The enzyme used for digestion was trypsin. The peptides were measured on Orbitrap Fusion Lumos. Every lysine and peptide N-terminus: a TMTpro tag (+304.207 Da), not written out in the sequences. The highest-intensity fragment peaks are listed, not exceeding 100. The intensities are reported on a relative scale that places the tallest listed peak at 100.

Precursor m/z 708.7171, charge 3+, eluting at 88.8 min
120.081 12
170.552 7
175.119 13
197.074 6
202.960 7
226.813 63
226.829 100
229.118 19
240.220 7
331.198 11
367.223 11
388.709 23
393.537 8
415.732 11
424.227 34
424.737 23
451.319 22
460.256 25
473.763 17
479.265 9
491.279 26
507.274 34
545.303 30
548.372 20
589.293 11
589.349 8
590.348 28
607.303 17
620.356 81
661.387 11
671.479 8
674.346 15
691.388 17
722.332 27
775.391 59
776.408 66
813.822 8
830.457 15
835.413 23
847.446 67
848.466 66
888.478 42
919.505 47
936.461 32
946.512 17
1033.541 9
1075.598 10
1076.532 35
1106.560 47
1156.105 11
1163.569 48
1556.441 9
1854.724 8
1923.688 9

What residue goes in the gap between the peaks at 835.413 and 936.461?
That is a gap of 101.048, so it matches threonine (T) (residue mass 101.048).

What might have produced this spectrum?
SDILN[Deamidated]AVGITLDETTTR - confident

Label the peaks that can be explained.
[(175.119, "y1"), (460.256, "y4-H2O"), (507.274, "b2"), (589.293, "y5-H2O"), (607.303, "y5"), (620.356, "b3"), (722.332, "y6"), (830.457, "b5-H2O"), (835.413, "y7"), (848.466, "b5"), (919.505, "b6"), (936.461, "y8"), (1075.598, "b8"), (1106.560, "y10")]

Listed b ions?
b2, b3, b5, b6 and b8.

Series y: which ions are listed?
y1, y5, y6, y7, y8 and y10.

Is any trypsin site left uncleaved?
Missed sites: 0.